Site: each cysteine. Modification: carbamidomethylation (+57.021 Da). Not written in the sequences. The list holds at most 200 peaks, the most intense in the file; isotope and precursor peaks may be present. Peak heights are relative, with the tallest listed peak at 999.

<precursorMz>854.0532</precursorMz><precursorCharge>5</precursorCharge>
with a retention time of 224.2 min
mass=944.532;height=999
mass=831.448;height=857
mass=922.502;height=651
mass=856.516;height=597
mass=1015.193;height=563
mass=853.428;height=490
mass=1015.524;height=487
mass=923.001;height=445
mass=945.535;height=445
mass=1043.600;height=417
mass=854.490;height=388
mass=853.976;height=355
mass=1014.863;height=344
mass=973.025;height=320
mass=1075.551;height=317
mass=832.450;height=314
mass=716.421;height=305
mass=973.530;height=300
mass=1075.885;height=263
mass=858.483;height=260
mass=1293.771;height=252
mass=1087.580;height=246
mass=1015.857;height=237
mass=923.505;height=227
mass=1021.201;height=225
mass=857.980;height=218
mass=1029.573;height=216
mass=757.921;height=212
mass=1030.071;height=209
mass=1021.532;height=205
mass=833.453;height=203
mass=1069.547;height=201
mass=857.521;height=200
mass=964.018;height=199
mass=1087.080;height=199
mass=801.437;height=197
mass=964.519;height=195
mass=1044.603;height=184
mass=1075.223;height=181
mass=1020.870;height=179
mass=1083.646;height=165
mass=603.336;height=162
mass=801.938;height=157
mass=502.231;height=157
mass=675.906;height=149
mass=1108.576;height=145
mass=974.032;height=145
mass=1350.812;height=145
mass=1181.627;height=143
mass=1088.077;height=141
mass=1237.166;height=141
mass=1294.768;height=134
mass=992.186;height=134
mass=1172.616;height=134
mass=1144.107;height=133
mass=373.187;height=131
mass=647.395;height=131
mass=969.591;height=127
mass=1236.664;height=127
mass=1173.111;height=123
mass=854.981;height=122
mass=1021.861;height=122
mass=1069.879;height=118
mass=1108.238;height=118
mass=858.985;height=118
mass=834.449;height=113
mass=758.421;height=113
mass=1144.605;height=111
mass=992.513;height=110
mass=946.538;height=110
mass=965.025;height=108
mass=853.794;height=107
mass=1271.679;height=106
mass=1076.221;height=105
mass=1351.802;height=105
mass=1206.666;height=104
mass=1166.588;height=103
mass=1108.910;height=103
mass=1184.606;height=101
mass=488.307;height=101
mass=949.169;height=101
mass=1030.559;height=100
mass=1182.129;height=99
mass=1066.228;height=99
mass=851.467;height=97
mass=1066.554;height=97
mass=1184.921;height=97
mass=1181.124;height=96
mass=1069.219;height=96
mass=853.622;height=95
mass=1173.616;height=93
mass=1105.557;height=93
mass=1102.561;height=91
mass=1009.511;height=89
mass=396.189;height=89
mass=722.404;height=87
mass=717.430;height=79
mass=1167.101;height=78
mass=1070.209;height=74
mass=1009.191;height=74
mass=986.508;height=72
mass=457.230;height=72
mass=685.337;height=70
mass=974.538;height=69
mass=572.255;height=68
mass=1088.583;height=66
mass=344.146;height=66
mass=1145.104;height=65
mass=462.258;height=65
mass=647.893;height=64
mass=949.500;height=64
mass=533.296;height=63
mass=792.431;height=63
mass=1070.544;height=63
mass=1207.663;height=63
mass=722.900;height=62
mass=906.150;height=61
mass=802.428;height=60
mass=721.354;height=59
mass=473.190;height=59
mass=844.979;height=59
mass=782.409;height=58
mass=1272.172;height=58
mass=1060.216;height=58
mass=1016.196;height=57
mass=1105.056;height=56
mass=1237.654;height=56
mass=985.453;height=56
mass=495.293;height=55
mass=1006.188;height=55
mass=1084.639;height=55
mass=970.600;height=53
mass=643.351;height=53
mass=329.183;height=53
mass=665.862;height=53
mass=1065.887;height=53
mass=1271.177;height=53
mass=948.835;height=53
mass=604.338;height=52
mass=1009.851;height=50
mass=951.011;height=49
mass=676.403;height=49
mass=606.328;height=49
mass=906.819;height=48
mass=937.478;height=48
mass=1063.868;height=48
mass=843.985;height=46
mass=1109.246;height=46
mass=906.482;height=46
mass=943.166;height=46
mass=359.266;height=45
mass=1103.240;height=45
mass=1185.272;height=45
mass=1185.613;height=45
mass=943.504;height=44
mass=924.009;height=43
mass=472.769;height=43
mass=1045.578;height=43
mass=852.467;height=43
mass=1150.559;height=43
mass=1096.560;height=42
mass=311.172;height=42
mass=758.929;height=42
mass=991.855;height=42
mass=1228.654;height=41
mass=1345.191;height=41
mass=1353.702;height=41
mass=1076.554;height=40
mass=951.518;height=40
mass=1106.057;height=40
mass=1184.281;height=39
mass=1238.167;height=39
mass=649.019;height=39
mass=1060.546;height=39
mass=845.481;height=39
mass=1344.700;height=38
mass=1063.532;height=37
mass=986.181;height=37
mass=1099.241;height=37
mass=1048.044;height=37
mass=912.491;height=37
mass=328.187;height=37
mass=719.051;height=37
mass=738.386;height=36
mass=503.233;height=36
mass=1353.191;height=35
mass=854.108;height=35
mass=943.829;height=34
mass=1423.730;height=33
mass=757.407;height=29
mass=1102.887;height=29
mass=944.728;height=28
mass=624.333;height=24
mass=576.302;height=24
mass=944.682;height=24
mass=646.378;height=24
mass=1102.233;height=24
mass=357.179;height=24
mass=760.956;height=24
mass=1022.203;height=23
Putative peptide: LADLVERDRVYLASLETLDNGKPFQESYVLDLDEVIK (prob. 99%)
PTMs: none; Chemical formula: C191H305N47O63; Mass error: +4.4 ppm; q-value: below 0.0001; Protein's organism: Mus musculus; Precursor neutral mass: 4265.230 Da; Order not fixed by the main ion series: L1-Y11, P23-F24, V35-K37
Annotated peaks: y8 = 944.53 | y7 = 831.45 | b16++ = 922.50 | b16++ 13C = 923.00 | y8 13C = 945.54 | y9 = 1043.60 | b17++ = 973.03 | b28+++ 13C = 1075.55 | y7 13C = 832.45 | y6 = 716.42 | b17++ 13C = 973.53 | b28+++ 13C2 = 1075.89 | b15++ 13C = 858.48 | b19++ 13C = 1087.58 | b16++ 13C2 = 923.51 | b27+++ 13C = 1021.20 | b15++ = 857.98 | b18++ = 1029.57 | b13++ = 757.92 | b18++ 13C = 1030.07 | b27+++ 13C2 = 1021.53 | y7 13C2 = 833.45 | b17-H2O++ = 964.02 | b19++ = 1087.08 | b14++ = 801.44 | b17-H2O++ 13C = 964.52 | y9 13C = 1044.60 | b28+++ = 1075.22 | b27+++ = 1020.87 | y5 = 603.34 | b14++ 13C = 801.94 | internal-PFQE = 502.23 | b29+++ 13C = 1108.58 | b17++ 13C2 = 974.03 | b19++ 13C2 = 1088.08 | b22++ 13C = 1237.17 | b26+++ 13C = 992.19 | b21++ = 1172.62 | b20++ = 1144.11 | internal-PFQ = 373.19 | b22++ = 1236.66 | b21++ 13C = 1173.11 | b27+++ 13C3 = 1021.86 | b29+++ = 1108.24 | b15++ 13C2 = 858.99 | y7 13C3 = 834.45 | b13++ 13C = 758.42 | b20++ 13C = 1144.61 | b26+++ 13C2 = 992.51 | y8 13C2 = 946.54 | b17-H2O++ 13C2 = 965.03 | b28+++ 13C3 = 1076.22 | y10 = 1206.67 | b29+++ 13C2 = 1108.91 | b31+++ 13C = 1184.61 | y4 = 488.31 | b25+++ 13C = 949.17 | b21++ 13C2 = 1173.62 | y19++ 13C = 1105.56 | b12++ = 722.40 | y6 13C = 717.43 | internal-DLVE = 457.23 | b17++ 13C3 = 974.54 | b19++ 13C3 = 1088.58 | internal-DLD = 344.15 | b20++ 13C2 = 1145.10 | b25+++ 13C2 = 949.50 | b14-H2O++ = 792.43 | y10 13C = 1207.66 | b12++ 13C = 722.90 | b24+++ = 906.15 | internal-DLDE = 473.19 | y19++ = 1105.06 | b11++ = 665.86 | b25+++ = 948.84 | y5 13C = 604.34 | b24+++ 13C2 = 906.82 | b29+++ 13C3 = 1109.25 | b24+++ 13C = 906.48 | y3 = 359.27 | b16++ 13C3 = 924.01 | y8++ = 472.77 | b13++ 13C2 = 758.93 | b26+++ = 991.86 | y19++ 13C2 = 1106.06 | b31+++ = 1184.28 | b17+++ = 649.02 | internal-DLV = 328.19 | internal-PFQE 13C = 503.23
Probably co-isolated: EGGLGPLNIPLLADVTK (2+), giving b4 = 357.18 | y4 = 462.26 | y5 = 533.30 | b7 = 624.33 | y6 = 646.38 | b9 = 851.47 | y8 = 856.52 | y10 = 1083.65

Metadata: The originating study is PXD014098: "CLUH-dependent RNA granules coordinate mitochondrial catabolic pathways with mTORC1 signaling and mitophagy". organism=Mus musculus. Conditions of this sample: material: primary hepatocytes; genotype: liver-specific Cluh knockout. Protease used: trypsin. The fragmentation method was HCD, and the measurements were made on Q Exactive.